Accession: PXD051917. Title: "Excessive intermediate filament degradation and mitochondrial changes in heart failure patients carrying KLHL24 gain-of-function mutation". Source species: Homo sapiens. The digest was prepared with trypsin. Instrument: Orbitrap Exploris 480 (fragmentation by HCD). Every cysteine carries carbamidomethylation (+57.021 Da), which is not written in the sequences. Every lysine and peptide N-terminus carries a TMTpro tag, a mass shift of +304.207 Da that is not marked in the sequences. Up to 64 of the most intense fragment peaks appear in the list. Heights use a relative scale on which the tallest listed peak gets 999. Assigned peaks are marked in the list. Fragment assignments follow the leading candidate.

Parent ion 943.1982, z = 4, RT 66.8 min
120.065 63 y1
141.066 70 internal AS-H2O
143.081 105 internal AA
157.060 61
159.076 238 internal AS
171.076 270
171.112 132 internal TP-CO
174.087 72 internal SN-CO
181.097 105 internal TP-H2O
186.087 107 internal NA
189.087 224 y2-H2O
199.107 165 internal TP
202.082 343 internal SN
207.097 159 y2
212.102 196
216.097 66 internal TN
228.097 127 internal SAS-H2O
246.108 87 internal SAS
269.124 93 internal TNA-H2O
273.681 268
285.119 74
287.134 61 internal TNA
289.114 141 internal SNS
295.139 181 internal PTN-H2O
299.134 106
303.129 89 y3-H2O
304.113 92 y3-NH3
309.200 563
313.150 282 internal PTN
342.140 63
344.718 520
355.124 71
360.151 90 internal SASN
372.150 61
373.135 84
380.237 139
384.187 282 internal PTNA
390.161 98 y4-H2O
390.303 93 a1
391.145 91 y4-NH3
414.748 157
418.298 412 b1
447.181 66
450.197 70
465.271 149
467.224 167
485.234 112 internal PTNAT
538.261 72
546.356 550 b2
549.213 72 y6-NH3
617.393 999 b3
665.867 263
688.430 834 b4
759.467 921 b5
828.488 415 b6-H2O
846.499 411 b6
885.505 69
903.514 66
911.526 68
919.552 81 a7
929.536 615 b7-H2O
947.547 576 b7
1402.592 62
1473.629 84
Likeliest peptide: IQAAASTPTNATAASDANTGDRGQTNNAASASASNST (90%)
Modifications: only the fixed ones | Molecular formula: C142[13C]7H246N48[15N]2O64 | Precursor error: -1.9 ppm | Matched intensity: 72% | Cleavages seen: 9 of 36 | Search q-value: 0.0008 | Observed mass: 3768.764 Da | Residues whose order the peaks leave open: P8-N35